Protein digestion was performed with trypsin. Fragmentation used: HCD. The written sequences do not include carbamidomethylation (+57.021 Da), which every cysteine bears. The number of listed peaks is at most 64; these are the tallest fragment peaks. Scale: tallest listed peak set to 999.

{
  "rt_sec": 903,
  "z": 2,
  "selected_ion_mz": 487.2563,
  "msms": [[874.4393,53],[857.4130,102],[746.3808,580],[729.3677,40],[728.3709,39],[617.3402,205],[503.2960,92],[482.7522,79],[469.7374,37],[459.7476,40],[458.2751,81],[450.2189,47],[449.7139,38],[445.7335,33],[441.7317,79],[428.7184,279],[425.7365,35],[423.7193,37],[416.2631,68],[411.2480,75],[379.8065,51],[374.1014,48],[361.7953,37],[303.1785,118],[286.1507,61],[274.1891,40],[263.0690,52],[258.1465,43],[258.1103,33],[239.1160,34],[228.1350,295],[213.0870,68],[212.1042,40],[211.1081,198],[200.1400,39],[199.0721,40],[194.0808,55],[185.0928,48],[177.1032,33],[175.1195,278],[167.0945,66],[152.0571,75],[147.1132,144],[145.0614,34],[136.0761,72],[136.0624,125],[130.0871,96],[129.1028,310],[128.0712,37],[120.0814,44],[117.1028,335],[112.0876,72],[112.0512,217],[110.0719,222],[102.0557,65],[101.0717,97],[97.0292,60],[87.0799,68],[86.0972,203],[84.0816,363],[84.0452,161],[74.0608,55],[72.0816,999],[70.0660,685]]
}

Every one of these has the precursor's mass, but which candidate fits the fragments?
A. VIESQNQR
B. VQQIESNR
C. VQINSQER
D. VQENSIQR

Choice D, VQENSIQR.

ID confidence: 99%
Peak identities: 72.0816: imm V; 84.0452: imm E-H2O; 86.0972: imm L/I; 101.0717: imm Q; 102.0557: imm E; 112.0876: imm R-NH3; 175.1195: y1; 200.1400: a2; 211.1081: b2-NH3; 228.1350: b2; 258.1103: internal QE; 286.1507: y2-NH3; 303.1785: y2; 416.2631: y3; 428.7184: y7-H2O²⁺; 503.2960: y4; 617.3402: y5; 728.3709: y6-H2O; 746.3808: y6; 857.4130: y7-NH3; 874.4393: y7